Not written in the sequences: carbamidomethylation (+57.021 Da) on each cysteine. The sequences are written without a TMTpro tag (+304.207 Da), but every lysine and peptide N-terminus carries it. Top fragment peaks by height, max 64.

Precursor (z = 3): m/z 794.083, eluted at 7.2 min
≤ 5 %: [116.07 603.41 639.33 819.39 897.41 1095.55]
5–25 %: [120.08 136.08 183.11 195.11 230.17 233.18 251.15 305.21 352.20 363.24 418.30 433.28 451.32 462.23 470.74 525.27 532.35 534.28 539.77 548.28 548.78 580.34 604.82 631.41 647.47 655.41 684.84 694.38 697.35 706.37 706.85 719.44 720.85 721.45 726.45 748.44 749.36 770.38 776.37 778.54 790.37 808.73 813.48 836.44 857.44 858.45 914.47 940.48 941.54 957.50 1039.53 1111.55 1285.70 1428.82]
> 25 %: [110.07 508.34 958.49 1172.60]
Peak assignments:
imm H 110.07
imm F 120.08
imm Y 136.08
HI internal 251.15
intact tag 305.21
THI internal 352.20
b1 433.28
y1 451.32
y2 508.34
b6-17^2 539.77
b6^2 548.28
b2 580.34
b7^2 604.82
y3 655.41
b8^2 684.84
b3 694.38
y4 726.45
y5 813.48
b12-17^2 819.39
b4 857.44
b5-18 940.48
y7 941.54
b5 958.49
b6 1095.55
y9 1172.60
y10 1285.70
Call: QFNYTHICAGASAFGK
Estimated confidence: 0.99
Modifications: only the fixed ones | Share of listed intensity explained: 59% | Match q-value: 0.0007 | Source protein: Electron transfer flavoprotein subunit alpha, mitochondrial (ETFA, P13804) | Position in protein: 102-117 | Observed mass: 2379.227 Da | Order not fixed by the main ion series: G10-A11

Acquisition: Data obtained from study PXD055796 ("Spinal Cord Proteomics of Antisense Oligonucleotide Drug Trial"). Sample from Homo sapiens. Sample conditions: run type: fraction series; material: spinal cord tissue; extract: high-pH reversed-phase peptide fraction; fraction: 23. Proteolytic enzyme: trypsin. Mass spectrometer: Orbitrap Astral. Fragmentation method: HCD.